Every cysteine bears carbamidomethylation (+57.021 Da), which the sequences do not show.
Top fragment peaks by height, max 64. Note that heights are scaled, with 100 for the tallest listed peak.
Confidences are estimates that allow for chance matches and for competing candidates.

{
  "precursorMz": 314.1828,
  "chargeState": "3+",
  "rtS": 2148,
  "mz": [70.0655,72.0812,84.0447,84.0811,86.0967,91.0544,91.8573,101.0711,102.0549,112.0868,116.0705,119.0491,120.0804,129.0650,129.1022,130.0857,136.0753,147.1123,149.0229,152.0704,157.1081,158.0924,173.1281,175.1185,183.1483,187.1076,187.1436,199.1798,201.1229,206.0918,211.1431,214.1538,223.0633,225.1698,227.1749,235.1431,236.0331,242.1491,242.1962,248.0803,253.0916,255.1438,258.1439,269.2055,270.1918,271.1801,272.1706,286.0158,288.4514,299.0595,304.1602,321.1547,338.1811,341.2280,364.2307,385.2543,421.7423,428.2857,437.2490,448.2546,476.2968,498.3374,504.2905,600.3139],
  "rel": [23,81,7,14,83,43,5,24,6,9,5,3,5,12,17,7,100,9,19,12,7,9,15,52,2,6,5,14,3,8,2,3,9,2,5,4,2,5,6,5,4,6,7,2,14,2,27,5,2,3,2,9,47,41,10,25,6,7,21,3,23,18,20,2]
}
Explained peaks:
175.1185 y1
338.1811 y2
437.2490 y3
600.3139 y4
270.1918 b2
341.2280 b3
504.2905 b4
157.1081 y1-H2O
158.0924 y1-NH3
321.1547 y2-NH3
242.1962 a2
476.2968 a4
72.0812 immonium V
86.0967 immonium L/I
112.0868 immonium R-NH3
136.0753 immonium Y
Call: RIAYVYR (prob. 99%)
PTMs: none | Elemental formula: C44H69N13O10 | Calculated monoisotopic mass: 939.5290 Da | Precursor error: -2.6 ppm | Matched intensity: 55% | Bonds covered: 5 of 6 | Observed mass: 939.527 Da

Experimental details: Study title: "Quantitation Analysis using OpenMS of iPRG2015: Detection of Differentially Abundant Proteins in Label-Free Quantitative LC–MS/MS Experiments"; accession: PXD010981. Derived from Saccharomyces cerevisiae. The sample: strain: S288c (ATCC 204508); material: tryptic digest of whole cells with spiked-in protein digests; spike-in mixture: sample 1. Cleaved with trypsin. Instrument used: Q Exactive. Fragmentation used: HCD.